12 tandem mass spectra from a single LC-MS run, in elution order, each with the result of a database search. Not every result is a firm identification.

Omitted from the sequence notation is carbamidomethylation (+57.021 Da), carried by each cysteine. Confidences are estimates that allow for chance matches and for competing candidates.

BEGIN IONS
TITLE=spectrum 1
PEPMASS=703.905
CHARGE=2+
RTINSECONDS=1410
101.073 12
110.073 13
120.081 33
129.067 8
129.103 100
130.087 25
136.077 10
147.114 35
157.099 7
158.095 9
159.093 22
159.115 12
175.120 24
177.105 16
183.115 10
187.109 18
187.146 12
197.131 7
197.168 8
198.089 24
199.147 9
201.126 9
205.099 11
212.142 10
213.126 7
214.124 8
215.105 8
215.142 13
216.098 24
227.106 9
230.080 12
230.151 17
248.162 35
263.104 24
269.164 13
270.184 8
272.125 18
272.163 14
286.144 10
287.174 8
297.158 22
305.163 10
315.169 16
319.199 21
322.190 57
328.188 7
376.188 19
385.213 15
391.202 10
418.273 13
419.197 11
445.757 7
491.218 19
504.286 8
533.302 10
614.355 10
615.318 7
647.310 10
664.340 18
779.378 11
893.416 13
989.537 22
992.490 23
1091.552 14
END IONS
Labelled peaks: 147.114 -> y1, 248.162 -> y2, 319.199 -> y3, 418.273 -> y4, 533.302 -> y5, 230.151 -> b2, 614.355 -> b6, 989.537 -> b9, 129.103 -> y1-H2O, 130.087 -> y1-NH3, 212.142 -> b2-H2O, 213.126 -> b2-NH3, 270.184 -> internal-LGV, 272.125 -> internal-GVD, 272.163 -> internal-TLG, 286.144 -> internal-DVA, 328.188 -> internal-IDV, 376.188 -> internal-DFI, 385.213 -> internal-LGVD, 419.197 -> internal-GVDF, 491.218 -> internal-DFID, 120.081 -> imm F
Possible identities:
#1 KTLGVDFIDVATK - very strong

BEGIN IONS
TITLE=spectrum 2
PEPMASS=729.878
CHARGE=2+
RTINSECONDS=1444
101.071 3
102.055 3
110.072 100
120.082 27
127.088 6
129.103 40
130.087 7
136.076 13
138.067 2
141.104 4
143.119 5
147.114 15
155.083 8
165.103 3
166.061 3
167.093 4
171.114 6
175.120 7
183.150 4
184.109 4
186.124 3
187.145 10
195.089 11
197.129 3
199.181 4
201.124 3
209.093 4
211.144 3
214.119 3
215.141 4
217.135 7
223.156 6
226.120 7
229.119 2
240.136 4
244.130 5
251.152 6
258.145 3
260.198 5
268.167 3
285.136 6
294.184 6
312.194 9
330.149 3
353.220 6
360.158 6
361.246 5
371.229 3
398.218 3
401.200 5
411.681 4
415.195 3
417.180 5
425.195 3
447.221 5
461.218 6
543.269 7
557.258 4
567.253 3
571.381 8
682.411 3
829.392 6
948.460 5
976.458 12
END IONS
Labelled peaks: none made
Possible identities: not identified

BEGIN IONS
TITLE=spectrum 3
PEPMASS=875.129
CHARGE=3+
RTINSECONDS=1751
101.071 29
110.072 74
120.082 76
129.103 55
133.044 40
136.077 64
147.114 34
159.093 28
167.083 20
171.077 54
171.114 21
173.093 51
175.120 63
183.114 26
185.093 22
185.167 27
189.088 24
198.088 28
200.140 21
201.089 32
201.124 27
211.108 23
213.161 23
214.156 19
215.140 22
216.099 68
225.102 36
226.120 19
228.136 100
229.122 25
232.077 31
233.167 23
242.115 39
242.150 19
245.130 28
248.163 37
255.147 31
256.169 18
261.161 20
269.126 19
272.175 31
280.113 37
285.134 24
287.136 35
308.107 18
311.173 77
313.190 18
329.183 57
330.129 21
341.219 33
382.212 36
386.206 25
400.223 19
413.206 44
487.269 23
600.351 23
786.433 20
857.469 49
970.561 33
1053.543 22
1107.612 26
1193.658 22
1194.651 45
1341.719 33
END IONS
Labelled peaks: 175.120 -> y1, 272.175 -> y2, 487.269 -> y4, 600.351 -> y5, 786.433 -> y6, 857.469 -> y7, 970.561 -> y8, 1107.612 -> y9, 1194.651 -> y10, 1341.719 -> y11, 228.136 -> b2, 329.183 -> b3, 400.223 -> b4, 255.147 -> y2-NH3, 1053.543 -> y19-H2O(2+), 211.108 -> b2-NH3, 311.173 -> b3-H2O, 382.212 -> b4-H2O, 200.140 -> a2, 171.077 -> internal-ST-H2O, 171.114 -> internal-AV, 173.093 -> internal-TA, 189.088 -> internal-ST, 198.088 -> internal-NT-H2O, 216.099 -> internal-NT, 225.102 -> internal-SH, 256.169 -> internal-VVG, 269.126 -> internal-NTA-H2O, 287.136 -> internal-NTA, 386.206 -> internal-NTAV, 110.072 -> imm H, 120.082 -> imm F, 159.093 -> imm W
Possible identities:
#1 INTAVVGVSTDSHFSHLAWINTPR at M+1 - very strong

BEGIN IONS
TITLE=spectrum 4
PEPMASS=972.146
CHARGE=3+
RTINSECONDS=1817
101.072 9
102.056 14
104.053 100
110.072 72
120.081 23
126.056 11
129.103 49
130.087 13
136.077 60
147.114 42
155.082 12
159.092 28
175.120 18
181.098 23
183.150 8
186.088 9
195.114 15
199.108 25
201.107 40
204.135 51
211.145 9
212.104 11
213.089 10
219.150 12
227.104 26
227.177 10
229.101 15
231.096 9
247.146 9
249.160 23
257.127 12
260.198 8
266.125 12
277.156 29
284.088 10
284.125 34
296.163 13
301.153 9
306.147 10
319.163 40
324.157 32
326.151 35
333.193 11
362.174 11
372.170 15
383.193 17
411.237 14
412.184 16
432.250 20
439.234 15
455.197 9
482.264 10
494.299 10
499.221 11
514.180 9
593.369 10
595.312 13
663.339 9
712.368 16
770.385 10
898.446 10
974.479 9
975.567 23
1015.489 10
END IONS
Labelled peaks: 147.114 -> y1, 204.135 -> y2, 319.163 -> y3, 432.250 -> y4, 595.312 -> y5, 229.101 -> b2, 326.151 -> b3, 455.197 -> b4, 129.103 -> y1-H2O, 130.087 -> y1-NH3, 301.153 -> y3-H2O, 201.107 -> a2, 155.082 -> internal-PG, 183.150 -> internal-PI-CO, 186.088 -> internal-NA, 195.114 -> internal-PP, 199.108 -> internal-PE-CO, 211.145 -> internal-PI, 227.104 -> internal-PE, 249.160 -> internal-YI-CO, 257.127 -> internal-NAA, 266.125 -> internal-HQ, 277.156 -> internal-YI, 284.125 -> internal-EPG, 306.147 -> internal-AAY, 324.157 -> internal-PPE, 372.170 -> internal-AWN, 412.184 -> internal-PGEQ, 499.221 -> internal-PGEQS, 101.072 -> imm Q, 102.056 -> imm E, 104.053 -> imm M, 110.072 -> imm H, 136.077 -> imm Y, 159.092 -> imm W
Possible identities:
#1 MPPEPGEQSPIHQIQHAWNAAYIDGK - strong

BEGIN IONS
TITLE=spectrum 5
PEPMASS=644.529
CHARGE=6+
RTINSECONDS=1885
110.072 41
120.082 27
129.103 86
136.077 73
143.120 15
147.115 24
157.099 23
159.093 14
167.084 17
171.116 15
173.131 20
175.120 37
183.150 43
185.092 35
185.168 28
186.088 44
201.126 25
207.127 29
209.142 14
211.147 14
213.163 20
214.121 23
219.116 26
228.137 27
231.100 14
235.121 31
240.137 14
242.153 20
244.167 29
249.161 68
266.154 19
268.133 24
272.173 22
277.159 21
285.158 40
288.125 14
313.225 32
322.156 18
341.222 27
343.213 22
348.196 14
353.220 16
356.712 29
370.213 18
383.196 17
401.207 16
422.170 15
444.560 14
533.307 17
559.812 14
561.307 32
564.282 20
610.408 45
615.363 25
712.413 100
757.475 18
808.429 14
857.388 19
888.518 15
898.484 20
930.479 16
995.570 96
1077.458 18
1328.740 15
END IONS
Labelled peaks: 175.120 -> y1, 343.213 -> y3, 615.363 -> y6, 712.413 -> y7, 356.712 -> y7(2+), 995.570 -> y10, 1328.740 -> y13, 277.159 -> b2, 348.196 -> b3, 561.307 -> b5, 249.161 -> a2, 285.158 -> internal-ANV, 322.156 -> internal-PSH, 370.213 -> internal-PSGK, 401.207 -> internal-LATD, 564.282 -> internal-PSHIE, 110.072 -> imm H, 136.077 -> imm Y
Possible identities:
#1 YIANVLVN[Deamidated]GPSTVLATDLKPSHIEPHVPSVPSGKPAR - weak
#2 YIANVLVNGPSTVLATDLKPSHIEPHVPSVPSGKPAR at M+1 - very weak

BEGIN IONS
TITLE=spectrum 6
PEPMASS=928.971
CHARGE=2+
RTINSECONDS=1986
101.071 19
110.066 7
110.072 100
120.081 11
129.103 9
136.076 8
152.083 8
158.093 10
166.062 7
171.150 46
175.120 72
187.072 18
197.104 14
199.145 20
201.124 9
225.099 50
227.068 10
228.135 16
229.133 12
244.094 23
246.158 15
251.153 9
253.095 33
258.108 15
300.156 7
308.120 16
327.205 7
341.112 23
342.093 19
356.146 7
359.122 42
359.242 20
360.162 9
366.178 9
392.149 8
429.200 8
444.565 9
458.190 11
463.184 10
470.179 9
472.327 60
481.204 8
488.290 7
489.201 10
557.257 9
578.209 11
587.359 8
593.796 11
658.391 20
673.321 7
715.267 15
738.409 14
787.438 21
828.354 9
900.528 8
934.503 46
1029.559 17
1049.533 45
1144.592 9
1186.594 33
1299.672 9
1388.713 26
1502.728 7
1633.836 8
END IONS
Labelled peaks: 175.120 -> y1, 246.158 -> y2, 359.242 -> y3, 472.327 -> y4, 587.359 -> y5, 658.391 -> y6, 787.438 -> y7, 934.503 -> y8, 1049.533 -> y9, 1186.594 -> y10, 593.796 -> y10(2+), 1299.672 -> y11, 199.145 -> b2, 327.205 -> b3, 557.257 -> b5, 158.093 -> y1-NH3, 229.133 -> y2-NH3, 171.150 -> a2, 187.072 -> internal-AD, 225.099 -> internal-HD-CO, 228.135 -> internal-VQ, 244.094 -> internal-QD, 251.153 -> internal-IH, 253.095 -> internal-HD, 300.156 -> internal-ADL, 359.122 -> internal-QDD, 366.178 -> internal-DIH, 392.149 -> internal-DFE, 429.200 -> internal-EADL, 458.190 -> internal-VQDD, 463.184 -> internal-DFEA, 481.204 -> internal-DDIH, 101.071 -> imm Q, 110.072 -> imm H, 120.081 -> imm F
Possible identities:
#1 VVQDDIHDFEADLIAR at M+1 - very strong

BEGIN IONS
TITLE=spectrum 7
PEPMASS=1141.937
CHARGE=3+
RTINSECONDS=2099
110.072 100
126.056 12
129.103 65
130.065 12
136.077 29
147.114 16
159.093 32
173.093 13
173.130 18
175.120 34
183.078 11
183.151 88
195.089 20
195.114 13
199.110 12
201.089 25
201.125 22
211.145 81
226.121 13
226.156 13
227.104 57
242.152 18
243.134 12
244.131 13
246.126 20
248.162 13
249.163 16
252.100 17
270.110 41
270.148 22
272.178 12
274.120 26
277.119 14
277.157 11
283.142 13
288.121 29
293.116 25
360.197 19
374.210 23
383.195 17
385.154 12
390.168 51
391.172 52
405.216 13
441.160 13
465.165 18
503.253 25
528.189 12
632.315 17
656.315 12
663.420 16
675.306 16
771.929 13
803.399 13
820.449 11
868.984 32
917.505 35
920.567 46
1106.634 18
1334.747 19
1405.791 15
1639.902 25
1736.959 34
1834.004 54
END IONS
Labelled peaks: 175.120 -> y1, 663.420 -> y5, 920.567 -> y7, 1106.634 -> y9, 1334.747 -> y11, 1405.791 -> y12, 771.929 -> y13(2+), 1639.902 -> y14, 820.449 -> y14(2+), 1736.959 -> y15, 868.984 -> y15(2+), 1834.004 -> y16, 917.505 -> y16(2+), 201.089 -> b2, 288.121 -> b3, 183.078 -> b2-H2O, 270.110 -> b3-H2O, 383.195 -> b4-H2O, 656.315 -> b6-H2O, 173.093 -> a2, 173.130 -> internal-SL-CO, 183.151 -> internal-LP-CO, 195.114 -> internal-PP, 201.125 -> internal-SL, 211.145 -> internal-LP, 226.156 -> internal-KP, 244.131 -> internal-DK, 246.126 -> internal-SW-CO, 249.163 -> internal-IY-CO, 274.120 -> internal-SW, 277.157 -> internal-IY, 293.116 -> internal-YE, 374.210 -> internal-PIY, 465.165 -> internal-YEGD, 503.253 -> internal-PIYE, 675.306 -> internal-PIYEGD, 110.072 -> imm H, 136.077 -> imm Y, 159.093 -> imm W
Possible identities:
#1 EASLSWLPIYEGDKPPPHAVEADKEIYVIR at M+1 - strong

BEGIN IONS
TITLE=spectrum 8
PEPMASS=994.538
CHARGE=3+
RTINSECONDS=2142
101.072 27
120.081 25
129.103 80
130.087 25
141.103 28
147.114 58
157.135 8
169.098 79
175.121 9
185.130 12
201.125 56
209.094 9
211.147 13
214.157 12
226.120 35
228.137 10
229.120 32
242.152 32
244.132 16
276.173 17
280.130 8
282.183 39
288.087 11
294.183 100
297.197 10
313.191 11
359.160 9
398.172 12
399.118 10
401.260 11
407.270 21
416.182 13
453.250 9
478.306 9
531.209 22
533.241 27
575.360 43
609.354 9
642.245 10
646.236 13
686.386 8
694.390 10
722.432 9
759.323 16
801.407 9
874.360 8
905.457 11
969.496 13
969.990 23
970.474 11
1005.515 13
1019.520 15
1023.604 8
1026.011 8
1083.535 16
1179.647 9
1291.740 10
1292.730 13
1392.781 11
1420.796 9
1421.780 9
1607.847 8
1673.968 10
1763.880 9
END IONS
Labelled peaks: 147.114 -> y1, 294.183 -> y2, 407.270 -> y3, 478.306 -> y4, 575.360 -> y5, 229.120 -> b2, 759.323 -> b7, 874.360 -> b8, 969.990 -> b18(2+), 1019.520 -> b19(2+), 1083.535 -> b20(2+), 129.103 -> y1-H2O, 130.087 -> y1-NH3, 276.173 -> y2-H2O, 686.386 -> y6-NH3, 201.125 -> a2, 226.120 -> internal-PAG, 228.137 -> internal-AGV, 282.183 -> internal-PAI, 288.087 -> internal-N[Deamidated]GD, 359.160 -> internal-DKD, 416.182 -> internal-N[Deamidated]GDK, 453.250 -> internal-PAGVQ, 101.072 -> imm Q, 120.081 -> imm F
Possible identities:
#1 VEN[Deamidated]GDKDDIETNLLRPAGVQLQPAIFK - moderate

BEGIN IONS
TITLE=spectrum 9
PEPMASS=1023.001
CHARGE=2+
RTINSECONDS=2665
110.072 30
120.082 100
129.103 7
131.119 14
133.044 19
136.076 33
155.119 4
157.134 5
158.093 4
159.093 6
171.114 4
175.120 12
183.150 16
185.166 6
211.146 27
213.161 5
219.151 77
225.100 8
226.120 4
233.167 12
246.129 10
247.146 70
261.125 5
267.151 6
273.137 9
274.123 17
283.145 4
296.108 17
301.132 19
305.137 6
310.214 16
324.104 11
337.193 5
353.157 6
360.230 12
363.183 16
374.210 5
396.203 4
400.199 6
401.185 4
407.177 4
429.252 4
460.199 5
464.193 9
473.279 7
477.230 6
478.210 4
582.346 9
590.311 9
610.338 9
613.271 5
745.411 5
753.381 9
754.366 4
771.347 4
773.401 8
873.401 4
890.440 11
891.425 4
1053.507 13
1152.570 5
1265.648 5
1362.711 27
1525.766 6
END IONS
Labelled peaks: none made
Possible identities: not identified

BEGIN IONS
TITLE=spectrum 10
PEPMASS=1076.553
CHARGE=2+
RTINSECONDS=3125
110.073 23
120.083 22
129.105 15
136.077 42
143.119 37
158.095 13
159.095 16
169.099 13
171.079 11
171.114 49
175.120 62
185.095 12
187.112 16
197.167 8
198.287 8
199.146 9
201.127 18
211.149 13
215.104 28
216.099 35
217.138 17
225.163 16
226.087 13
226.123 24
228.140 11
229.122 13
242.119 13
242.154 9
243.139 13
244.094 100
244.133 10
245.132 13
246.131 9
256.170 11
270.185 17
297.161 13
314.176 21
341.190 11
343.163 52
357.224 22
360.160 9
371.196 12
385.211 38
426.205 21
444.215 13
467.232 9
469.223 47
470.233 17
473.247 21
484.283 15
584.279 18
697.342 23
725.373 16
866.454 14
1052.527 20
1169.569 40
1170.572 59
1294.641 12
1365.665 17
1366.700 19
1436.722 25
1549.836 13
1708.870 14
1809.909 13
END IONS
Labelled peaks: 175.120 -> y1, 866.454 -> y7, 1052.527 -> y8, 1294.641 -> y10, 1365.665 -> y11, 1436.722 -> y12, 1549.836 -> y13, 244.094 -> b2, 343.163 -> b3, 444.215 -> b4, 158.095 -> y1-NH3, 357.224 -> y3-NH3, 226.087 -> b2-H2O, 426.205 -> b4-H2O, 584.279 -> b6-H2O, 697.342 -> b7-H2O, 216.099 -> a2, 385.211 -> internal-AALE, 136.077 -> imm Y, 159.095 -> imm W
Possible identities:
#1 NEVTSAIAALEWYAEEAKR at M+1 - strong

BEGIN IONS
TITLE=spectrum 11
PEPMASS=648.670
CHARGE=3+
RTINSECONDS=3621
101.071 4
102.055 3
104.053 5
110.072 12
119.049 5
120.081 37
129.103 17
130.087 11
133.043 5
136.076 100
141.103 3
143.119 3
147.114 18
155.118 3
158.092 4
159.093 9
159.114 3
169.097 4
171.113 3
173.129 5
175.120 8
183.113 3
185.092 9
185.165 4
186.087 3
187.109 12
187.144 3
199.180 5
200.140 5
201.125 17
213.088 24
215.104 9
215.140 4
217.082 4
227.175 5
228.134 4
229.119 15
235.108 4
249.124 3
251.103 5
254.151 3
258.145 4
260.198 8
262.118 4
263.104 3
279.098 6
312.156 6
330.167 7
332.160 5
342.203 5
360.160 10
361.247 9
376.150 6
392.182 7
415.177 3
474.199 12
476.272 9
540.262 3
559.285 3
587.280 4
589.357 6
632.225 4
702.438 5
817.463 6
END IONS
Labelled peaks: 147.114 -> y1, 260.198 -> y2, 361.247 -> y3, 476.272 -> y4, 589.357 -> y5, 702.438 -> y6, 817.463 -> y7, 215.104 -> b2, 129.103 -> y1-H2O, 130.087 -> y1-NH3, 360.160 -> b3-H2O, 187.109 -> a2, 185.092 -> internal-PD-CO, 187.144 -> internal-TL-CO, 199.180 -> internal-LL-CO, 200.140 -> internal-NL-CO, 201.125 -> internal-DL-CO, 213.088 -> internal-PD, 215.140 -> internal-TL, 217.082 -> internal-DT, 227.175 -> internal-LL, 228.134 -> internal-NL, 229.119 -> internal-DL, 235.108 -> internal-DF-CO, 251.103 -> internal-DY-CO, 262.118 -> internal-FN, 263.104 -> internal-DF, 279.098 -> internal-DY, 312.156 -> internal-LDT-H2O, 330.167 -> internal-LDT, 342.203 -> internal-DLL, 376.150 -> internal-DYP, 392.182 -> internal-LYD, 474.199 -> internal-PDFN, 120.081 -> imm F, 136.076 -> imm Y
Possible identities:
#1 VDYPDFNLYDLLDTLK - very strong

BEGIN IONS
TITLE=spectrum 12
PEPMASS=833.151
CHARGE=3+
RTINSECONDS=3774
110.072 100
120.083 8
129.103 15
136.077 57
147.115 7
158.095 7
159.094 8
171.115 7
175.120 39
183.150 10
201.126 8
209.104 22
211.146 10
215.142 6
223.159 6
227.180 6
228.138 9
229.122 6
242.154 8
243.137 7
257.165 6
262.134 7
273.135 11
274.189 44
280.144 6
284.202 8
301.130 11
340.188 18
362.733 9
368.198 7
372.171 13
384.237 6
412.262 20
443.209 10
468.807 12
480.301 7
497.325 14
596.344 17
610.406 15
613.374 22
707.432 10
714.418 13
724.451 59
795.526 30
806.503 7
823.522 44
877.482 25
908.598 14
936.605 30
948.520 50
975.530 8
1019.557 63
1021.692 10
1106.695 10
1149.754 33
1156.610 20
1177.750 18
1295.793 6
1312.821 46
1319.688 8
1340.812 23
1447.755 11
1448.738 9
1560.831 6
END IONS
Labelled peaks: 175.120 -> y1, 274.189 -> y2, 613.374 -> y5, 714.418 -> y6, 877.482 -> y7, 948.520 -> y8, 1019.557 -> y9, 1156.610 -> y10, 1319.688 -> y11, 1447.755 -> y13, 1560.831 -> y14, 136.077 -> b2(2+), 384.237 -> b3, 497.325 -> b4, 610.406 -> b5, 724.451 -> b6, 362.733 -> b6(2+), 823.522 -> b7, 412.262 -> b7(2+), 936.605 -> b8, 468.807 -> b8(2+), 1106.695 -> b10, 1177.750 -> b11, 1340.812 -> b12, 158.095 -> y1-NH3, 257.165 -> y2-NH3, 596.344 -> y5-NH3, 480.301 -> b4-NH3, 707.432 -> b6-NH3, 806.503 -> b7-NH3, 795.526 -> a7, 1149.754 -> a11, 1312.821 -> a12, 171.115 -> internal-LG, 183.150 -> internal-PL-CO, 201.126 -> internal-EV-CO, 209.104 -> internal-HA, 211.146 -> internal-PL, 215.142 -> internal-LE-CO, 229.122 -> internal-EV, 242.154 -> internal-LGA, 243.137 -> internal-LE, 273.135 -> internal-YH-CO, 280.144 -> internal-HAA, 301.130 -> internal-YH, 340.188 -> internal-PLE, 372.171 -> internal-AYH, 443.209 -> internal-AYHA, 110.072 -> imm H
Possible identities:
#1 RNILLNVLLGAYHAAYTPLEVR at M+1 - very strong

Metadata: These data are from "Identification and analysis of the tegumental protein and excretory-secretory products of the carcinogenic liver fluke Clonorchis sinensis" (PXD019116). The study covers Rattus norvegicus and Clonorchis sinensis. Conditions of this sample: time: adult stage. The proteins had been digested by trypsin. The experiment used LTQ Orbitrap Elite as its mass spectrometer.